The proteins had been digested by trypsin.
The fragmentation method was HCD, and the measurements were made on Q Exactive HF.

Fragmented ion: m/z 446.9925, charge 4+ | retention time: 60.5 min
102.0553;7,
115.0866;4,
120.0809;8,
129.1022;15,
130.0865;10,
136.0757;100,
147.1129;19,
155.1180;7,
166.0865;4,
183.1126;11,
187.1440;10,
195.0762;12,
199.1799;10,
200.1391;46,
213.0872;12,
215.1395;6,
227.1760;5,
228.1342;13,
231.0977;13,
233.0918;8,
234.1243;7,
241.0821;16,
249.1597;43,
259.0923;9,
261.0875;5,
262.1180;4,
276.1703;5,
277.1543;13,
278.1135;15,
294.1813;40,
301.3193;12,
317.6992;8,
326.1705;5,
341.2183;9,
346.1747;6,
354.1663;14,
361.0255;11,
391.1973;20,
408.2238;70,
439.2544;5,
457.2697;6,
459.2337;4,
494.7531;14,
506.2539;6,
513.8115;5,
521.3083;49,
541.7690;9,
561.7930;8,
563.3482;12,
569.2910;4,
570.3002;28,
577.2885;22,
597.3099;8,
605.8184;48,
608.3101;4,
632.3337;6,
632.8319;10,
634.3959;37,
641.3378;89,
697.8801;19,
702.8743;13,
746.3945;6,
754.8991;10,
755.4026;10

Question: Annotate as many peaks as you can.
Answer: 147.11 [y1], 294.18 [y2], 570.30 [y9^2], 605.82 [y10^2], 641.34 [y11^2], 697.88 [y12^2], 754.90 [y13^2], 277.15 [b2], 391.20 [b3], 746.39 [b13^2], 129.10 [y1-H2O], 130.09 [y1-NH3], 276.17 [y2-H2O], 561.79 [y9-NH3^2], 597.31 [y10-NH3^2], 632.33 [y11-H2O^2], 249.16 [a2], 200.14 [int. NI-CO], 228.13 [int. NI], 278.11 [int. YN], 120.08 [Imm-F], 136.08 [Imm-Y], 632.83 [y11-H2O^2 M+1], 755.40 [y13^2 M+1]

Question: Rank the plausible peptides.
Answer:
- LYNIAAPSRSFRDFK | secure, 99%

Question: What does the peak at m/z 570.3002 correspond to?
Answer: At m/z 570.3002: y9^2, corresponding to the last 9 residues (PSRSFRDFK), charge 2+.

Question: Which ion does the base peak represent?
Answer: What appears at m/z 136.0757 is Imm-Y, namely the immonium ion of tyrosine.

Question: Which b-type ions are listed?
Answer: b2, b3 and b13.

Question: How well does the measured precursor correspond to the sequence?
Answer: The calculated m/z comes out at 446.9915, for an error of +2.2 ppm.